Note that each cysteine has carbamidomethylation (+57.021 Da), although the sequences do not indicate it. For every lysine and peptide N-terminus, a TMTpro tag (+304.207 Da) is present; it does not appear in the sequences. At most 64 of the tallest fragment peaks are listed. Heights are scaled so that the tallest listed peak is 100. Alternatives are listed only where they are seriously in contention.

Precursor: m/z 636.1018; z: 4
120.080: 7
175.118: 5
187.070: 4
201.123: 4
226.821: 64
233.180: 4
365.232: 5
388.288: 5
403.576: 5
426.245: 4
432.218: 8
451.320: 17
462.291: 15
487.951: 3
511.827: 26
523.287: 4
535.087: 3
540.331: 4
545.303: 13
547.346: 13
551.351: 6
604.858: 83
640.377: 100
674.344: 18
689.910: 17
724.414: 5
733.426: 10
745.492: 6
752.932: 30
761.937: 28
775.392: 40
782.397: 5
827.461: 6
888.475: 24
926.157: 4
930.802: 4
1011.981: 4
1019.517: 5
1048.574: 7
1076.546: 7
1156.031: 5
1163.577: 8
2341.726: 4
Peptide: KGEVADAVSGMLTELQER
Conf.: 99%
Molecular formula: C96[13C]14H187N25[15N]4O36S
Share of listed intensity explained: 73%
Bond coverage: 14 of 17
Residues whose order the peaks leave open: K1-E3, Q16-E17
Assignments:
- 175.118: y1
- 432.218: y3
- 545.303: y4
- 674.344: y5
- 775.392: y6
- 888.475: y7
- 1019.517: y8
- 1076.546: y9
- 1163.577: y10
- 462.291: b3++
- 511.827: b4++
- 547.346: b5++
- 604.858: b6++
- 640.377: b7++
- 689.910: b8++
- 733.426: b9++
- 761.937: b10++
- 827.461: b11++
- 724.414: b9-H2O++
- 752.932: b10-H2O++
- 187.070: GE internal

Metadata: The proteins underwent trypsin digestion. The mass spectrometer used for acquisition was Orbitrap Fusion Lumos.